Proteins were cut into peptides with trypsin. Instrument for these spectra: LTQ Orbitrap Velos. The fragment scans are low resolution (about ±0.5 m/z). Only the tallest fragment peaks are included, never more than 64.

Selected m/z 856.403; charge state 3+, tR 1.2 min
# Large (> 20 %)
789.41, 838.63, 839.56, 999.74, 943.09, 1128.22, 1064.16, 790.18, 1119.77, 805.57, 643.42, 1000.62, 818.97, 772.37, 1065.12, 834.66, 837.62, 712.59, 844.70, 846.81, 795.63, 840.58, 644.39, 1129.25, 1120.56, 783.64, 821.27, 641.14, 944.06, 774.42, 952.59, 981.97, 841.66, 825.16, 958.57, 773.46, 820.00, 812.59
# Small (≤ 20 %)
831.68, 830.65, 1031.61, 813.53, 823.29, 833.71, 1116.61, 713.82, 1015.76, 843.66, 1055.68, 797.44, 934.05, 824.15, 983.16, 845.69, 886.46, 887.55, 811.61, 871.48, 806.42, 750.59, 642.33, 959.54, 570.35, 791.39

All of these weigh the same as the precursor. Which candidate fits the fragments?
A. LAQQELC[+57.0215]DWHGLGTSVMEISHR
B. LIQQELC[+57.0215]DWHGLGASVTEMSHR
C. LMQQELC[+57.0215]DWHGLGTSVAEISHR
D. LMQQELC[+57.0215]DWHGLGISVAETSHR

A
Matched b and y ion counts: 14 for A, 4 for B, 5 for C and 5 for D.

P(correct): 99%
Assignments: 570.35: b5, 641.14: y5 or b10^2+, 712.59: y13^2+, 772.37: y6, 773.46: y6 isotope, 805.57: y14^2+ or b14^2+, 818.97: y21^3+, 871.48: y7, 943.09: y16^2+, 958.57: y8 or b8, 999.74: y17^2+, 1064.16: y18^2+, 1116.61: y10, 1128.22: y19^2+